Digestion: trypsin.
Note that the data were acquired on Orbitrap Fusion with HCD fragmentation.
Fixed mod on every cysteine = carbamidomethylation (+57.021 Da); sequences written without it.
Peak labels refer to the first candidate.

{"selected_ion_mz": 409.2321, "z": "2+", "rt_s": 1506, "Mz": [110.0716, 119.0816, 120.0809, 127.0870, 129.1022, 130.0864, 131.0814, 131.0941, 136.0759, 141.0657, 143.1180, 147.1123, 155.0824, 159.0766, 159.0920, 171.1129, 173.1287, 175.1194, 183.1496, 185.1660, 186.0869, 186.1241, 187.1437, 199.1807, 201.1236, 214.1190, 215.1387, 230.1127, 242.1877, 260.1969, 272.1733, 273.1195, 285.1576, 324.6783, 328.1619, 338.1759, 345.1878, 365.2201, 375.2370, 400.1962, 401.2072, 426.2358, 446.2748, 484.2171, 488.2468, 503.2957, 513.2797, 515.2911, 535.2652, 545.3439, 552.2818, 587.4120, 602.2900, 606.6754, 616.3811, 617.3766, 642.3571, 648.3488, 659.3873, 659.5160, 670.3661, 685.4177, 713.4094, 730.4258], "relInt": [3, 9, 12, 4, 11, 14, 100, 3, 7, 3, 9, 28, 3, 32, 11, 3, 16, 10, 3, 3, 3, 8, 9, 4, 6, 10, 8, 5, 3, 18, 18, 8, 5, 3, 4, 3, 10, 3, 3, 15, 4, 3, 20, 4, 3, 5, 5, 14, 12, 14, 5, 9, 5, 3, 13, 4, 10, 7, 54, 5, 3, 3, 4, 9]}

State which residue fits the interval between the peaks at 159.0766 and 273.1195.
A gap of 114.0429 fits asparagine (N), residue mass 114.0429.

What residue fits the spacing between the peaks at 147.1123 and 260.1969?
Peak-to-peak difference 113.0846; matches leucine or isoleucine (L/I), residue mass 113.0841.

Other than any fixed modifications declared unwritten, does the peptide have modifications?
No, none.

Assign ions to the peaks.
y1	147.1123
y2	260.1969
y3	446.2748
y4	545.3439
y5	659.3873
y6	730.4258
b2	159.0766
b3	273.1195
y1-H2O	129.1022
y1-NH3	130.0864
y2-H2O	242.1877
y5-NH3	642.3571
b2-H2O	141.0657
a2	131.0814
int. AN	186.0869
int. NV-CO	186.1241
int. NV	214.1190
int. ANV	285.1576
int. NVW	400.1962
int. NVWL	513.2797
imm(W)	159.0920

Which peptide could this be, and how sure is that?
1. SANVWLK [0.99]

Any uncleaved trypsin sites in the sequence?
No site was missed.

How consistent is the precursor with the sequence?
Theory gives m/z 409.2320; the error is then +0.3 ppm.